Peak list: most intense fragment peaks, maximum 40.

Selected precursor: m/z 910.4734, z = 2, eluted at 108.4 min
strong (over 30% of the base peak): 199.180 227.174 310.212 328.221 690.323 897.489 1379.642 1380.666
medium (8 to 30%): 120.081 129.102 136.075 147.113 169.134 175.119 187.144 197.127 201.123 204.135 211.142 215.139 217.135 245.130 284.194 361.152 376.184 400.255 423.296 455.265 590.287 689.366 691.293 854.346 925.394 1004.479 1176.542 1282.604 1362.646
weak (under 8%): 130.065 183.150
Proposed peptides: {"IITIPPFLAYGEEGDGK": "99%"}
Error: -4.5 ppm
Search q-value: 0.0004
From protein: Peptidyl-prolyl cis-trans isomerase FKBP9 (Fkbp9, Q66H94)
Protein positions: 220-236
Neutral mass: 1818.932 Da
What each peak is:
y1 147.113
y2 204.135
y4 376.184
y7 691.293
y8 854.346
y9 925.394
y12 1282.604
y13 1379.642
y13++ 690.323
b2 227.174
b3 328.221
y1-H2O 129.102
y13-NH3 1362.646
b3-H2O 310.212
b4-H2O 423.296
a2 199.180
int. IP-CO 183.150
int. IT-CO 187.144
int. IT-H2O 197.127
int. IP 211.142
int. IT 215.139
int. PF-CO 217.135
int. PF 245.130
int. IPPF 455.265
int. PPFLAY 689.366
F immonium 120.081
Y immonium 136.075

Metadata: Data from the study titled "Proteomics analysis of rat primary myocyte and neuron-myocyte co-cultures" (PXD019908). Sample from Rattus norvegicus. Sample details: material: neonatal cardiomyocyte and sympathetic neuron co-culture cells; treatment: co-culture with sympathetic stellate neurons. Proteolysis was carried out with trypsin. Instrument for these spectra: Q Exactive.